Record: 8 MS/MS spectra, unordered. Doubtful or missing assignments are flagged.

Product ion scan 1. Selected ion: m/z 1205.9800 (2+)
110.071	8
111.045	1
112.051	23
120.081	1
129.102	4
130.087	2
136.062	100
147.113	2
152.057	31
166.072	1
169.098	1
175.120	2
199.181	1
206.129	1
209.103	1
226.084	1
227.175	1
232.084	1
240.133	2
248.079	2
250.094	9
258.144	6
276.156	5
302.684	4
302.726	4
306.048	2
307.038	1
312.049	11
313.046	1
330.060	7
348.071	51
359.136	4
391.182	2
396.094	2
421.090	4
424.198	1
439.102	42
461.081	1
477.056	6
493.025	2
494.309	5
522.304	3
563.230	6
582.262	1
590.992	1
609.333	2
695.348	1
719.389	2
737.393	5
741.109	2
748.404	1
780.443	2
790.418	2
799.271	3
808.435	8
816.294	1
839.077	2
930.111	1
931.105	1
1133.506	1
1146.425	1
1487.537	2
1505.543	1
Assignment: LLSAHSQAPEDEGGSS(ph)SDGDDEK
Match probability: 30%
Competing matches: LLSAHSQAPEDEGGS(ph)SSDGDDEK, 30%; LLSAHSQAPEDEGGSSS(ph)DGDDEK, 30%
Peak labels for the first candidate:
110.071,H immonium
129.102,y1-H2O
130.087,y1-NH3
147.113,y1
199.181,a2
227.175,b2
258.144,y2-H2O
276.156,y2
391.182,y3
494.309,a5
522.304,b5
563.230,y5
609.333,b6
719.389,b7-H2O
737.393,b7
790.418,b8-H2O
808.435,b8
1505.543,y15-H3PO4

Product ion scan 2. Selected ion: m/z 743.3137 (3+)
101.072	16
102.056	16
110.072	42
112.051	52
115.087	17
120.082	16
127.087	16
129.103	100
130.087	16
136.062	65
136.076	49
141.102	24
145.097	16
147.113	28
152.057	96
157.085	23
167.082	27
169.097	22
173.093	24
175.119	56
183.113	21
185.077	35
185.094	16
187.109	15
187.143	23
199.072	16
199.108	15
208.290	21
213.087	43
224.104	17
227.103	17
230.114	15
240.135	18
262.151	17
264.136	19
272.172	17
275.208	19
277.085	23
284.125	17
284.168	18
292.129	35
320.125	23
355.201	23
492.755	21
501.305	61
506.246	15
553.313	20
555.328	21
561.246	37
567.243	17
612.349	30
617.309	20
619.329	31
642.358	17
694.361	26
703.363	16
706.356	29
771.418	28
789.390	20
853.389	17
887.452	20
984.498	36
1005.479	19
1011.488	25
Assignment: ATS(ph)EDVEM(ox)VDAPDAAEPEKK
Match probability: 85%
Competing matches: AT(ph)SEDVEM(ox)VDAPDAAEPEKK, 5%
Peak labels for the first candidate:
102.056,E immonium
129.103,y1-H2O
130.087,y1-NH3
145.097,a2
147.113,y1
173.093,b2
275.208,y2
492.755,y9++
501.305,y4
887.452,y8
984.498,y9

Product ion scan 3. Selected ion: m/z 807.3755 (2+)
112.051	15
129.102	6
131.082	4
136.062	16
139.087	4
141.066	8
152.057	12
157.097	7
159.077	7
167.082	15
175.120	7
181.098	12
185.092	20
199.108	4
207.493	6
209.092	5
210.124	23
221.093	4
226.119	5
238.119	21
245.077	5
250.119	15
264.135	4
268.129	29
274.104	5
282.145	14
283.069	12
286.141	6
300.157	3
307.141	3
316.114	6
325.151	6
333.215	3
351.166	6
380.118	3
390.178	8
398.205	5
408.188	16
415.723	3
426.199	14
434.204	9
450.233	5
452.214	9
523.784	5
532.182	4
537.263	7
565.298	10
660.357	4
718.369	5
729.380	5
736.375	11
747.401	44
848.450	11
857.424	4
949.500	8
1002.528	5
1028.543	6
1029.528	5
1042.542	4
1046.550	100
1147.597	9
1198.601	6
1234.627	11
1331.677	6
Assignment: TT(ph)PSTPTTPLSSTSR
Match probability: 80%
Competing matches: T(ph)TPSTPTTPLSSTSR, 20%
Peak labels for the first candidate:
175.120,y1
181.098,internal TP-H2O
185.092,b2-H3PO4
199.108,internal TP
268.129,internal PST-H2O
282.145,b3-H3PO4
283.069,b2
286.141,internal PST
300.157,internal TPT
380.118,b3
415.723,y8-H2O++
450.233,y4
523.784,y10++
537.263,y5
565.298,y11-H2O++
729.380,y7-H2O
747.401,y7
848.450,y8
949.500,y9
1028.543,y10-H2O
1029.528,y10-NH3
1046.550,y10
1147.597,y11
1234.627,y12
1331.677,y13

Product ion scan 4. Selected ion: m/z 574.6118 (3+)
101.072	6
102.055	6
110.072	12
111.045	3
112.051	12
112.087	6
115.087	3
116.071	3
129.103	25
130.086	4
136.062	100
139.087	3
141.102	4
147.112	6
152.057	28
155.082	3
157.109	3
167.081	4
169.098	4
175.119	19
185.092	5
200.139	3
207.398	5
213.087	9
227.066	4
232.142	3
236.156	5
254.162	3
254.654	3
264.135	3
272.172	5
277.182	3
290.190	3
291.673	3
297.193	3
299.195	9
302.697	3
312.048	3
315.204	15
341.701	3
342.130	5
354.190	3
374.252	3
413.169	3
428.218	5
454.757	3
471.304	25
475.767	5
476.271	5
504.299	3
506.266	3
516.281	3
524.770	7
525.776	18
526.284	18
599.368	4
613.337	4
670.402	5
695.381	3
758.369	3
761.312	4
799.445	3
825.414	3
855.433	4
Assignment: not identified

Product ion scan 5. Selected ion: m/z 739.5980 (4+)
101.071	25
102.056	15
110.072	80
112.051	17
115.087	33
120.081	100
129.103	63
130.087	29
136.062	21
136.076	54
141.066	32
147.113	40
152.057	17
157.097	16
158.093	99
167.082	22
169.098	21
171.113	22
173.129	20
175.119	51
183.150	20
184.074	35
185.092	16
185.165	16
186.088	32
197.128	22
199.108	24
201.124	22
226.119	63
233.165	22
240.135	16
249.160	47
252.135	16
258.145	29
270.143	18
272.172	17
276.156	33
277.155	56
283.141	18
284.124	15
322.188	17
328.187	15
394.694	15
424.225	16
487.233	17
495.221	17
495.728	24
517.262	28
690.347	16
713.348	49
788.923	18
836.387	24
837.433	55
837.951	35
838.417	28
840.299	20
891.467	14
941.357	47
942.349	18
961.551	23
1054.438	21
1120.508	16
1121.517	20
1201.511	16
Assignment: NAPARTS(ph)HSS(ph)IPTAVIRPPEPPQDEK
Match probability: 25%
Competing matches: NAPARTSHS(ph)S(ph)IPTAVIRPPEPPQDEK, 25%; NAPARTS(ph)HS(ph)SIPTAVIRPPEPPQDEK, 10%; NAPART(ph)SHSS(ph)IPTAVIRPPEPPQDEK, 10%
Peak labels for the first candidate:
101.071,Q immonium
102.056,E immonium
110.072,H immonium
129.103,y1-H2O
130.087,y1-NH3
147.113,y1
158.093,a2
186.088,b2
240.135,internal APA
252.135,internal PTA-H2O
258.145,y2-H2O
270.143,internal PTA
276.156,y2
283.141,b3
713.348,y6
788.923,y14++

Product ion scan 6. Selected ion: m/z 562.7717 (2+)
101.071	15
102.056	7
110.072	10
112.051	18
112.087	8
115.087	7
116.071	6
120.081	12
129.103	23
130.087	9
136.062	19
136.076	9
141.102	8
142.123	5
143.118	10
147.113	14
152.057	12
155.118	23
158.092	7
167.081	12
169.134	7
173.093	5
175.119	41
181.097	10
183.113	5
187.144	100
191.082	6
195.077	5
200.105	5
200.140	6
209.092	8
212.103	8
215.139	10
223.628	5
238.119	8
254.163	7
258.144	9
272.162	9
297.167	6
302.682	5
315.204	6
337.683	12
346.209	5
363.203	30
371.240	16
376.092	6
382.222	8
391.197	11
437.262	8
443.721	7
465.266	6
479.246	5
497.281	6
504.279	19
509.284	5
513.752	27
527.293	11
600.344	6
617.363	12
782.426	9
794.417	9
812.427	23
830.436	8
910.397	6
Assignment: TIGLDSS(ph)PVR
Match probability: 60%
Competing matches: TIGLDS(ph)SPVR, 35%
Peak labels for the first candidate:
112.087,R-NH3 immonium
158.092,y1-NH3
175.119,y1
187.144,a2
215.139,b2
272.162,b3
371.240,y3
527.293,y5-H3PO4
812.427,y8-H3PO4
910.397,y8

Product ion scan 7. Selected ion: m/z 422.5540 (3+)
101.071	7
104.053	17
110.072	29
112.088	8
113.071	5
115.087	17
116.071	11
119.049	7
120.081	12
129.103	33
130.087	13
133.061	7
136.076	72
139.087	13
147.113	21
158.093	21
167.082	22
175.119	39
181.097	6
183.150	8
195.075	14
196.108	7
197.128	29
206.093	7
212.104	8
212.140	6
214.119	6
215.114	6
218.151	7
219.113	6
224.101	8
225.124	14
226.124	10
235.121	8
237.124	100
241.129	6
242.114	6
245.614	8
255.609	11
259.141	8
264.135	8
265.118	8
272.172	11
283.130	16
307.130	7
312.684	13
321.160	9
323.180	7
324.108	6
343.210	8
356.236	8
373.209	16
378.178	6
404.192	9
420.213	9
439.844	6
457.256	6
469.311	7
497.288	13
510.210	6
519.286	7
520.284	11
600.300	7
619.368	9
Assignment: KVQIVSAS(ph)PEK
Match probability: 70%
Competing matches: KVQIVS(ph)ASPEK, 20%
Peak labels for the first candidate:
101.071,Q immonium
129.103,y1-H2O
130.087,y1-NH3
147.113,y1
356.236,b3
373.209,y3
469.311,b4
520.284,y10-H3PO4++
600.300,y6-H3PO4

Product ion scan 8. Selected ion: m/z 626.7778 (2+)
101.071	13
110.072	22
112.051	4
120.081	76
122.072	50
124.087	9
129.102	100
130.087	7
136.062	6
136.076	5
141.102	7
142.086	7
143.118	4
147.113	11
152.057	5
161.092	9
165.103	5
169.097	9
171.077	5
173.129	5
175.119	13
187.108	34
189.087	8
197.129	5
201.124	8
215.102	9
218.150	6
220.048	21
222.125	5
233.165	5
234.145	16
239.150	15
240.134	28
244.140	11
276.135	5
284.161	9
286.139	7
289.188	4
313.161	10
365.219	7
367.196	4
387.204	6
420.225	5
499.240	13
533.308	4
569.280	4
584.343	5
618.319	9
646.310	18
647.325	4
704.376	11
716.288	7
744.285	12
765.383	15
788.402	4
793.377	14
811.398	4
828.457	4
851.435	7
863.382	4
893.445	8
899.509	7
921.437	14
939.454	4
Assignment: RSS(ph)WFFQKS
Match probability: 90%
Competing matches: RS(ph)SWFFQKS, 5%
Peak labels for the first candidate:
101.071,Q immonium
120.081,F immonium
234.145,y2
244.140,b2
313.161,b3-H3PO4
499.240,b4-H3PO4
646.310,b5-H3PO4
716.288,a5
744.285,b5
793.377,b6-H3PO4
921.437,b7-H3PO4

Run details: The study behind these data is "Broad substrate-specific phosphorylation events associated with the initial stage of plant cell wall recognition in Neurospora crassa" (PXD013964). Derived from Neurospora crassa. Protein digestion was performed with trypsin. Note that the instrument was Q Exactive.